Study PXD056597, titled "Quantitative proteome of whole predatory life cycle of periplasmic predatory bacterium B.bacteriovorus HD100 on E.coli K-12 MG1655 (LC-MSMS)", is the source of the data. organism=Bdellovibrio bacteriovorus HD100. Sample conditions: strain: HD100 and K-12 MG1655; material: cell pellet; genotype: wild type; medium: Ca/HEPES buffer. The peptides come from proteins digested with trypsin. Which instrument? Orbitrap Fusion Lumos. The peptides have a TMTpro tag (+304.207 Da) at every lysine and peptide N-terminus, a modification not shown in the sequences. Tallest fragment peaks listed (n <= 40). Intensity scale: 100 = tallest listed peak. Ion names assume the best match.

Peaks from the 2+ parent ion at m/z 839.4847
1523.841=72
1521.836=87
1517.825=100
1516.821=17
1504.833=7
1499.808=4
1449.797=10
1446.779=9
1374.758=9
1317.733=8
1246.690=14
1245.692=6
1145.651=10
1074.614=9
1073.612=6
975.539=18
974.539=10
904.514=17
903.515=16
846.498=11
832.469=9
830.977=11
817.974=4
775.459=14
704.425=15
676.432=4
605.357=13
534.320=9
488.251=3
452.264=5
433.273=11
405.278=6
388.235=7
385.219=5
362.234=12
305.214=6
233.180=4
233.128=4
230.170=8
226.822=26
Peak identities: [(832.469, "y7"), (974.539, "y9 +AA"), (1073.612, "y10 +V"), (1245.692, "y12 +TA"), (362.234, "b1 +G"), (433.273, "b2 +A"), (534.320, "b3 +T"), (605.357, "b4 +A"), (704.425, "b5 +V"), (775.459, "b6 +A"), (846.498, "b7 +A"), (903.515, "b8 +G"), (385.219, "y3-NH3"), (405.278, "a2"), (676.432, "a5"), (830.977, "prec-NH3^2"), (488.251, "internal PYIN"), (305.214, "tag ion"), (904.514, "b8+i")]
Candidates, best first:
  GATAVAAGPYINIR - 0.99
Calculated monoisotopic mass: 1676.9534 Da
Error: +0.8 ppm
Taxon: Bdellovibrio bacteriovorus
Residues whose order the peaks leave open: P9-R14